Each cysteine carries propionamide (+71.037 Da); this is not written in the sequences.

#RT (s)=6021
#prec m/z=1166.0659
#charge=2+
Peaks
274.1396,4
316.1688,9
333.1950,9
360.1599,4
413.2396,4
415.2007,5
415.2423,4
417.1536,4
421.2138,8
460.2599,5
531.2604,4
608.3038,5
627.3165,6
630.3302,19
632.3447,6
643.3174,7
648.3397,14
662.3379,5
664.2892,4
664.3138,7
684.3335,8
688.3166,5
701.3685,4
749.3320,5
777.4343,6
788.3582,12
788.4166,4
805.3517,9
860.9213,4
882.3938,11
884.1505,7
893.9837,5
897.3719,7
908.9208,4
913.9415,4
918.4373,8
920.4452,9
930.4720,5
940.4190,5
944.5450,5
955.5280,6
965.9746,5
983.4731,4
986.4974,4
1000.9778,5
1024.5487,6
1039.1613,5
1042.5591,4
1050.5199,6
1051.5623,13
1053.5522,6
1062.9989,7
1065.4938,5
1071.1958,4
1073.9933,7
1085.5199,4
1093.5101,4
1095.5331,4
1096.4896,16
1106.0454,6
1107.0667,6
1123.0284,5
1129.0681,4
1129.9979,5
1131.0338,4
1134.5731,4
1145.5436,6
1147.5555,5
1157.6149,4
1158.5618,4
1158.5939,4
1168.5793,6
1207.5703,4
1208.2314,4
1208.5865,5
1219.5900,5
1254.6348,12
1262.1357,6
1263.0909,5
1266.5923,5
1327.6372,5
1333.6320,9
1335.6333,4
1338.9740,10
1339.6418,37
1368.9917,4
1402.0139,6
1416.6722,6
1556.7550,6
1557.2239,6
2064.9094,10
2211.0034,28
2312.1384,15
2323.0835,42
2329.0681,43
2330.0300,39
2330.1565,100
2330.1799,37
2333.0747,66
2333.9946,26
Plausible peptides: {"ALM(+15.99)LCEGLFVADVTDFEGWK": "90%"}
Mods: oxidation on M3
Elemental formula: C106H159N23O32S2
Calculated monoisotopic mass: 2330.0963 Da
Bond coverage: 7 of 19
Protein: Galectin-3-binding protein (LGALS3BP, Q08380)
Residues the ladder does not order: A1-L2, M3-G7, V10-A11, D12-V13, T14-G18, W19-K20
Peak assignments: 333.1950: y2; 882.3938: y7; 1096.4896: y9; 1266.5923: y11; 1073.9933: y18^2; 805.3517: b7; 918.4373: b8; 1065.4938: b9; 684.3335: b6-CH4SO

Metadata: The sample originates from Homo sapiens. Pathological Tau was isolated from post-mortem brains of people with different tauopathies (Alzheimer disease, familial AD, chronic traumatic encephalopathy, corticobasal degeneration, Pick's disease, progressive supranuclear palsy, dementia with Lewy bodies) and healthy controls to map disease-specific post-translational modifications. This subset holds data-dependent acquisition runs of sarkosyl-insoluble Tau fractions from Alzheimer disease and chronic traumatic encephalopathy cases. The sample: material: cerebral cortex; clinical group: chronic traumatic encephalopathy; extract: sarkosyl-insoluble fraction. For digestion, trypsin was used. Source instrument: timsTOF Pro.